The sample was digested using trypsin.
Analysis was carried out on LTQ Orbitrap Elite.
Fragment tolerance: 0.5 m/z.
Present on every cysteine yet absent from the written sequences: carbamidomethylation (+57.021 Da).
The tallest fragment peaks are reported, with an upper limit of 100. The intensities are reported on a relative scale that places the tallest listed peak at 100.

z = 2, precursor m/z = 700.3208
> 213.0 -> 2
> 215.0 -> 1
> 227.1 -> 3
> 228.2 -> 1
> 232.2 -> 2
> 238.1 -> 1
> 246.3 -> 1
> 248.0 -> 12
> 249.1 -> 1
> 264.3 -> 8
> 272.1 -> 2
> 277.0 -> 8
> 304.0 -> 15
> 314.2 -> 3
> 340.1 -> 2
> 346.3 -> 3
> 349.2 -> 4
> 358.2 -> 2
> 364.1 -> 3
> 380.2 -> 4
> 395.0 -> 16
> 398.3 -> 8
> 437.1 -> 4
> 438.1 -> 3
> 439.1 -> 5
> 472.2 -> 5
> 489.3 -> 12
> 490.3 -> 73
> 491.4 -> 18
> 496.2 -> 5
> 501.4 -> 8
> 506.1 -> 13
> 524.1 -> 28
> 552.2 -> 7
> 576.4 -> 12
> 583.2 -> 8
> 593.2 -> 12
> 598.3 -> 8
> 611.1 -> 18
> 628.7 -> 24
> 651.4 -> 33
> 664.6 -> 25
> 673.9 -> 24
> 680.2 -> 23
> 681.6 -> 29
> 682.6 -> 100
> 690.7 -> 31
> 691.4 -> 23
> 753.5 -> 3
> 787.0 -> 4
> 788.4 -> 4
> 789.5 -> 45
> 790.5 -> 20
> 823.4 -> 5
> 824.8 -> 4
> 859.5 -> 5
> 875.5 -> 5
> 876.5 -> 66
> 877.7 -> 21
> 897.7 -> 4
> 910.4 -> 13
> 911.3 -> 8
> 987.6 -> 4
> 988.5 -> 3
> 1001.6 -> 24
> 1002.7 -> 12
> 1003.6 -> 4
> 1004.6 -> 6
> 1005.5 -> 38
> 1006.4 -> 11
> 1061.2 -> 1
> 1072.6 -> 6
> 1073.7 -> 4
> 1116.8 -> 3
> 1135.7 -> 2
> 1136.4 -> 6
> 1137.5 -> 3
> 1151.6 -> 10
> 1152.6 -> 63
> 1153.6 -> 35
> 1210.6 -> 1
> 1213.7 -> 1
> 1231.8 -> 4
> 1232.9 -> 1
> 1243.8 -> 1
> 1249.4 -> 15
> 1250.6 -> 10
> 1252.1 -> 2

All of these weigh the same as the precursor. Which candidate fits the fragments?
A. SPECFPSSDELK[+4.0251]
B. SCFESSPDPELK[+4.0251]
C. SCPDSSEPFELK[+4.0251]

Candidate B.

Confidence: secure
Annotation: 246.3 = y2-18; 248.0 = b2; 264.3 = y2; 395.0 = b3; 490.3 = y4; 491.4 = y4+i; 496.2 = a4; 506.1 = b4-18; 524.1 = b4; 583.2 = a5; 593.2 = b5-18; 611.1 = b5; 680.2 = b6-18; 691.4 = precursor-18(2+); 789.5 = y7; 790.5 = y7+i; 859.5 = y8-17; 876.5 = y8; 910.4 = b8; 911.3 = b8+i; 987.6 = y9-18; 1005.5 = y9; 1006.4 = y9+i; 1136.4 = b10; 1137.5 = b10+i; 1152.6 = y10; 1153.6 = y10+i; 1249.4 = b11; 1250.6 = b11+i